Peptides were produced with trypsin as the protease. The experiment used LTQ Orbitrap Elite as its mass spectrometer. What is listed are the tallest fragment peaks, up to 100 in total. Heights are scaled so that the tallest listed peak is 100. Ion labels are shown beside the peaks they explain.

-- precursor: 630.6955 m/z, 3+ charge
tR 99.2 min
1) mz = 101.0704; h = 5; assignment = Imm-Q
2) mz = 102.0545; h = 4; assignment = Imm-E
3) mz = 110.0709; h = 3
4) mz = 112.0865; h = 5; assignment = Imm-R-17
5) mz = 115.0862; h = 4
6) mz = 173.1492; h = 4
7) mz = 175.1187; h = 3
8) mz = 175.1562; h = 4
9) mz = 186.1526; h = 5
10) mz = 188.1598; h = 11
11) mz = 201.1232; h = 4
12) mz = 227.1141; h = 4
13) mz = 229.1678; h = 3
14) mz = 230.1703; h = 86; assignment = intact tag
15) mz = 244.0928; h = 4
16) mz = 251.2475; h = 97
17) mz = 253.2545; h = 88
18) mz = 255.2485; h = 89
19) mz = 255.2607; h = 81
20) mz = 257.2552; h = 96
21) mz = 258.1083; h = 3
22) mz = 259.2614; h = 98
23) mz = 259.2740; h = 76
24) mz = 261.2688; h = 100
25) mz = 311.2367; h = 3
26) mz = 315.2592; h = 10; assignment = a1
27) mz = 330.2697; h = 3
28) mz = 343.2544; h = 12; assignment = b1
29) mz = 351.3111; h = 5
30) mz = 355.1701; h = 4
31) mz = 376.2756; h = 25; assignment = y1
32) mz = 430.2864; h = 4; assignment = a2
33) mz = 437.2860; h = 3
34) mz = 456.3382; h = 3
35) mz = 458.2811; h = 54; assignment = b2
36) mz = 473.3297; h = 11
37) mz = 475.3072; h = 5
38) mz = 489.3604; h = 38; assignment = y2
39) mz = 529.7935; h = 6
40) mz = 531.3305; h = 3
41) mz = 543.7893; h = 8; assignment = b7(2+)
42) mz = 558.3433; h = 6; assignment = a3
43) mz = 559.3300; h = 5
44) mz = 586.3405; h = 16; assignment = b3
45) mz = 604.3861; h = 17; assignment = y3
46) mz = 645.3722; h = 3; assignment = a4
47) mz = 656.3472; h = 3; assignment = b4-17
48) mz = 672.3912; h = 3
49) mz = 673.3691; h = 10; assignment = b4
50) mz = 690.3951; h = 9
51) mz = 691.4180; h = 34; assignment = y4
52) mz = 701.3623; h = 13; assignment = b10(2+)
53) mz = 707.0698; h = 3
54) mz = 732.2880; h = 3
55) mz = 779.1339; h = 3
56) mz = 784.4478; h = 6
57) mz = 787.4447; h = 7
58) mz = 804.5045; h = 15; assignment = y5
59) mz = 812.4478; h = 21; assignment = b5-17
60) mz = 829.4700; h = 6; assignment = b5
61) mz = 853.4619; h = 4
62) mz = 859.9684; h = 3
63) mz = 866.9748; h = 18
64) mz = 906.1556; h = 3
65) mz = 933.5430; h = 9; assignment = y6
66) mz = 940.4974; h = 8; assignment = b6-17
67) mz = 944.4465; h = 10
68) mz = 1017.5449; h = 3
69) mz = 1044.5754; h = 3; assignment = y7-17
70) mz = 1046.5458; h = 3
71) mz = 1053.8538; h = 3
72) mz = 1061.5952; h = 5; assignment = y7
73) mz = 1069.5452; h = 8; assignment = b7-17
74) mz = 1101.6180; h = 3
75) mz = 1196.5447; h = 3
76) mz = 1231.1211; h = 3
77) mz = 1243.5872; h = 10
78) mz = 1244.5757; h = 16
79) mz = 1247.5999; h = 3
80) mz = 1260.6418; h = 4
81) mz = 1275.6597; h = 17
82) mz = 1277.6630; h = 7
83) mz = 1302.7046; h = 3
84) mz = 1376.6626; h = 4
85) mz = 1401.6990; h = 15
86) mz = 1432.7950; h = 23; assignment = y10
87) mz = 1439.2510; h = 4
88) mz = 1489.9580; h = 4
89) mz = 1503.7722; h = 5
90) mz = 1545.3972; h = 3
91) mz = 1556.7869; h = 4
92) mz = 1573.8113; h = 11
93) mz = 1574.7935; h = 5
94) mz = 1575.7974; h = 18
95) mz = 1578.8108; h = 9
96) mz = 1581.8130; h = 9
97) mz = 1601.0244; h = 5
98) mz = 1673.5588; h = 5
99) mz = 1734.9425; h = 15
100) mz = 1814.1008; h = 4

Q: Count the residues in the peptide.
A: Number of residues: 12.

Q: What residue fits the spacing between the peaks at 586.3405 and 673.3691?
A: For a gap of 87.0286, the match is serine (S), with residue mass 87.0320.

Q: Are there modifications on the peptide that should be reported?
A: Yes. The peptide carries the following: a TMT 6/10/11-plex tag on the N-terminus and a TMT 6/10/11-plex tag on K12.

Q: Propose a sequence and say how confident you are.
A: (+229.16)-LDQSRQELSDLK(+229.16) - confident